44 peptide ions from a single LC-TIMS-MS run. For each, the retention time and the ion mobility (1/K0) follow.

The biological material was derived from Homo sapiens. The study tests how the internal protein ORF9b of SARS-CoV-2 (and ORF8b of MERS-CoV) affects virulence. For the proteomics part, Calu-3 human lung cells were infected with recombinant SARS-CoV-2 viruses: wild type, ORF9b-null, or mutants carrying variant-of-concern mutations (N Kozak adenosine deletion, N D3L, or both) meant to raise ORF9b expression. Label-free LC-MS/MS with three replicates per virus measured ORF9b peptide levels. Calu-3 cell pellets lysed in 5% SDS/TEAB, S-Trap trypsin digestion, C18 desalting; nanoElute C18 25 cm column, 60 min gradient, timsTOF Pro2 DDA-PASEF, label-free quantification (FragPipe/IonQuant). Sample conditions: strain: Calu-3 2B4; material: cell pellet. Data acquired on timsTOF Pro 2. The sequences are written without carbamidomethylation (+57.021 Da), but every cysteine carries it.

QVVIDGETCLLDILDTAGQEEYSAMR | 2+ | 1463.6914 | 55.5 min | 1.396
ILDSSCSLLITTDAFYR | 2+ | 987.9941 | 48.1 min | 1.195
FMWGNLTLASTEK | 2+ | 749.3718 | 44.3 min | 1.024
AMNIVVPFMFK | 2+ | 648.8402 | 50.5 min | 0.913
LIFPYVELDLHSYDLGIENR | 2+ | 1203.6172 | 52.2 min | 1.379
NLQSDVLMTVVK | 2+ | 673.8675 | 41.9 min | 0.991
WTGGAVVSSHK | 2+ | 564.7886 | 13.3 min | 0.903
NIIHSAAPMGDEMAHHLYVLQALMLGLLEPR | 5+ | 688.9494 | 56.0 min | 0.944
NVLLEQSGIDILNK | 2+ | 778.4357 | 43.3 min | 1.059
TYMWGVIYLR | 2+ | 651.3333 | 47.3 min | 0.973
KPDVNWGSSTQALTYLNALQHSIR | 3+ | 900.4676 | 46.2 min | 1.126
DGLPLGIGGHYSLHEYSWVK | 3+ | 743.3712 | 42.6 min | 1.023
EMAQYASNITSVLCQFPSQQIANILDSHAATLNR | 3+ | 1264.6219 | 54.3 min | 1.170
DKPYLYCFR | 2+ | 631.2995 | 29.8 min | 0.920
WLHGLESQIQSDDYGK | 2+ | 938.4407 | 33.0 min | 1.086
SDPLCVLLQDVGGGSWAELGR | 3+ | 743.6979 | 56.3 min | 0.991
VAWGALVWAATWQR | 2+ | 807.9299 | 51.7 min | 1.150
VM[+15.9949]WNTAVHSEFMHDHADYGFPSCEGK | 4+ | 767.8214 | 35.7 min | 0.945
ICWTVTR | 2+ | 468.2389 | 26.8 min | 0.803
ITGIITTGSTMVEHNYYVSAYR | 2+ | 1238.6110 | 40.3 min | 1.340
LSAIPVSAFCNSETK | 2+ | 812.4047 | 37.6 min | 1.049
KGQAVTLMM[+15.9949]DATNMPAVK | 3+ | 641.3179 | 34.0 min | 0.884
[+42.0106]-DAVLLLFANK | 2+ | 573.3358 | 44.2 min | 0.879
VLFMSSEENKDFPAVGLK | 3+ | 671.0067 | 41.6 min | 0.934
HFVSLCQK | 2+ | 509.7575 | 15.0 min | 0.835
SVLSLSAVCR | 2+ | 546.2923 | 32.8 min | 0.867
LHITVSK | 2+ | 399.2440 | 13.2 min | 0.754
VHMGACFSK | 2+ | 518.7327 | 14.2 min | 0.808
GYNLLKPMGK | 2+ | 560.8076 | 25.9 min | 0.891
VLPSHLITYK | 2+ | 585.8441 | 26.5 min | 0.903
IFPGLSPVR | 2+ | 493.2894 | 35.7 min | 0.816
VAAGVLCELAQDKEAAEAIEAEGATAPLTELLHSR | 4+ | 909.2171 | 51.8 min | 1.160
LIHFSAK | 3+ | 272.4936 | 15.8 min | 0.671
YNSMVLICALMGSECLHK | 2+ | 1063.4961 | 48.7 min | 1.320
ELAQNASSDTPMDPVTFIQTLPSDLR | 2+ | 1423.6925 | 53.9 min | 1.440
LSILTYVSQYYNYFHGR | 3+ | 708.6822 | 52.0 min | 0.917
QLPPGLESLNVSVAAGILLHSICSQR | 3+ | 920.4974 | 55.2 min | 1.151
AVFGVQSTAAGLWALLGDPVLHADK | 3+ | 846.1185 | 55.0 min | 1.098
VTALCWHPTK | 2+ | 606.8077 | 22.9 min | 0.915
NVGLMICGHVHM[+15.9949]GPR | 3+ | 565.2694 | 21.9 min | 0.820
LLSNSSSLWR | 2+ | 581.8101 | 32.6 min | 0.892
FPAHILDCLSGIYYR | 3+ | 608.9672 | 45.8 min | 0.842
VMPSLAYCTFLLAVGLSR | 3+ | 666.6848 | 56.3 min | 0.933
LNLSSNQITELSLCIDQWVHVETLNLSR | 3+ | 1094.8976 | 56.9 min | 1.127